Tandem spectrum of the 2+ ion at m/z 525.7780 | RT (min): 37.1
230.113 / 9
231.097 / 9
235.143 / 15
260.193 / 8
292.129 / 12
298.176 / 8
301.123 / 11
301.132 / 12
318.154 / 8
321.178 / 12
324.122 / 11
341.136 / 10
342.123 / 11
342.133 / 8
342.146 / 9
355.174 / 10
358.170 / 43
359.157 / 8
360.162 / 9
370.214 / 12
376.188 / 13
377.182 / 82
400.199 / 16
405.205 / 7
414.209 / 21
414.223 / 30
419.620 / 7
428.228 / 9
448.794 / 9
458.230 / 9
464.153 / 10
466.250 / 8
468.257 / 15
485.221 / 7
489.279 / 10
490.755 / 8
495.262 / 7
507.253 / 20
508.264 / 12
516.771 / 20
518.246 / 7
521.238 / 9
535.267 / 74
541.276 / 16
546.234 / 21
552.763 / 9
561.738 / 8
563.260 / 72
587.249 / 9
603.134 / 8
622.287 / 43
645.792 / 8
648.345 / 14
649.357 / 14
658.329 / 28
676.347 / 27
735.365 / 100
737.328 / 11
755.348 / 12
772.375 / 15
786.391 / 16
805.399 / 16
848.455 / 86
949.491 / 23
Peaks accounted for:
ion	m/z
y3	321.178
y4	507.253
y5	622.287
y6	735.365
y7	848.455
y8	949.491
y8-H2O^2+	466.250
b3-H2O	298.176
p-H2O^2+	516.771
Shortlist:
1. TTLLDWSSK - 99%
Intensity explained: 27%
Bonds covered: 6 of 8
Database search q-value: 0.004
Precursor neutral mass: 1049.541 Da
Stretches of unproven order: S7-K9

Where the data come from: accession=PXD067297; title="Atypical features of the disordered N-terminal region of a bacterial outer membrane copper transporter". Taxonomy: Caulobacter vibrioides NA1000. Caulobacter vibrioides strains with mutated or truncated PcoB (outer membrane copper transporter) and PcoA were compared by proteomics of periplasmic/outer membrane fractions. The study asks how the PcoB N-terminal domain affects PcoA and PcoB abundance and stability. Experimental condition: strain: NA1000; medium: PYE. Protein digestion was performed with trypsin. The mass spectrometer used for acquisition was timsTOF Pro.